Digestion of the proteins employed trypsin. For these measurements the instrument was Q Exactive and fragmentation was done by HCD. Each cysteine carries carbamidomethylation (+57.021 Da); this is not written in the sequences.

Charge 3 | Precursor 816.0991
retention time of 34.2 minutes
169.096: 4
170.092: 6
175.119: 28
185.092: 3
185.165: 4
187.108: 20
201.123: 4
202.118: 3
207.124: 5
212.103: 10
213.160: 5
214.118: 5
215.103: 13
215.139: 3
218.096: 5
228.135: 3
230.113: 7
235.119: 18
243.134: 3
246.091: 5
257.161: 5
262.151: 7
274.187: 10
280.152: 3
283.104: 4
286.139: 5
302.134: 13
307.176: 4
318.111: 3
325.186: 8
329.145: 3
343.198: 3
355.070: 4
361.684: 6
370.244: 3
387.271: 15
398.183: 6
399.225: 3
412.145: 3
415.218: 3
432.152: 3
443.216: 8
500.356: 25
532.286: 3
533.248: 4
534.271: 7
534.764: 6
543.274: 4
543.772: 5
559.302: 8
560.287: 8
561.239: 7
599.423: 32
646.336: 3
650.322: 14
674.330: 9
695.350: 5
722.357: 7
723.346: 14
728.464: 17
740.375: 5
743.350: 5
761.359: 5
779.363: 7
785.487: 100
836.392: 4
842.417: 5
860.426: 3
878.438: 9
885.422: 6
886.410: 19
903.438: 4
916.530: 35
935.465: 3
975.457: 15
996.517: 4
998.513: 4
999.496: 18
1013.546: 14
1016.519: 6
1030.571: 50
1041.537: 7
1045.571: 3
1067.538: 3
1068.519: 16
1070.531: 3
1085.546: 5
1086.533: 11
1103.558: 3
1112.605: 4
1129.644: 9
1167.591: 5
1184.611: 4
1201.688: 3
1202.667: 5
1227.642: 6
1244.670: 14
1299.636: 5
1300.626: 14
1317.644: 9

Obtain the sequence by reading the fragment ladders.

The precursor has m/z 816.0991 and charge 3+, which gives a neutral mass of 2445.275 Da.

y series | from C-terminus | start H2O + H+ (19.018):
y1 175.119: +156.101 = R
y2 274.187: +99.068 = V
y3 387.271: +113.084 = L/I
y4 500.356: +113.085 = L/I
y5 599.423: +99.067 = V
y6 728.464: +129.041 = E
y7 785.487: +57.023 = G
y8 916.530: +131.043 = M
y9 1030.571: +114.041 = N
y10 1129.644: +99.073 = V
y11 1244.670: +115.026 = D
From the final y ion to the whole peptide (MH+): 1201.61 = a gap, not read here

b series, N-terminal end first, starting from the mass of a proton (1.007):
b2 230.113: +229.106 = perhaps Q + T (order unknown)
b3 343.198: +113.085 = L/I
b(n) 740.375: +397.177 = a gap, not read here
b(n) 903.438: +163.063 = Y
b(n) 1016.519: +113.081 = L/I
b(n) 1103.558: +87.039 = S
b(n) 1317.644: +214.086 = perhaps D + V (order unknown)

Joining the ladders at b 1103.558 and y 1244.670: 99.06 = V

Putting the steps together: [gap 229.106]L[gap 397.177]YLSVDVNMGEVLLVR. This is not a full sequence. Mass does not tell L from I, so L stands for either.

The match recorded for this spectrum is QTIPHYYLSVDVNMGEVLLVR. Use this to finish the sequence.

QT weighs 229.106, for the gap of 229.106.
PHY weighs 397.175, for the gap of 397.177.
Peptide mass: 2445.273 Da (calculated).

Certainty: 0.99
Interpreted peaks: 785.487: y7, 1030.571: y9, 916.530: y8, 599.423: y5, 175.119: y1, 500.356: y4, 187.108: internal SV, 886.410: b7-NH3, 999.496: b8-NH3, 235.119: internal PH, 728.464: y6, 387.271: y3, 1244.670: y11, 1300.626: b11-NH3, 650.322: b11-H2O 2+, 723.346: b6-NH3, 1013.546: y9-NH3, 302.134: internal SVD, 215.103: internal VD, 1086.533: b9-NH3, 274.187: y2, 212.103: b2-H2O, 674.330: internal PHYYL, 1129.644: y10, 1317.644: b11, 560.287: b5-NH3, 443.216: b7-H2O 2+, 559.302: b5-H2O, 325.186: b3-H2O, 230.113: b2, 722.357: b6-H2O, 1016.519: b8, 1227.642: y11-NH3, 361.684: b6-H2O 2+, 398.183: internal PHY, 885.422: b7-H2O, 257.161: y2-NH3, 214.118: internal VN, 213.160: internal VL, 1299.636: b11-H2O, 740.375: b6, 207.124: internal PH-CO, 1085.546: b9-H2O, 286.139: internal GEV, 543.772: b9-NH3 2+, 246.091: internal NM, 761.359: internal PHYYLS, 218.096: internal NM-CO, 201.123: internal LS, 903.438: b7, 185.165: internal VL-CO, 169.096: internal SV-H2O, 543.274: b9-H2O 2+, 1112.605: y10-NH3, 1184.611: b10-H2O, 998.513: b8-H2O, 329.145: internal DVN, 415.218: internal LSVD, 1103.558: b9, 202.118: a2, 370.244: y3-NH3, 432.152: internal NMGE, 215.139: internal TI, 399.225: internal GEVL, 318.111: internal MGE, 343.198: b3, 280.152: b5-H2O 2+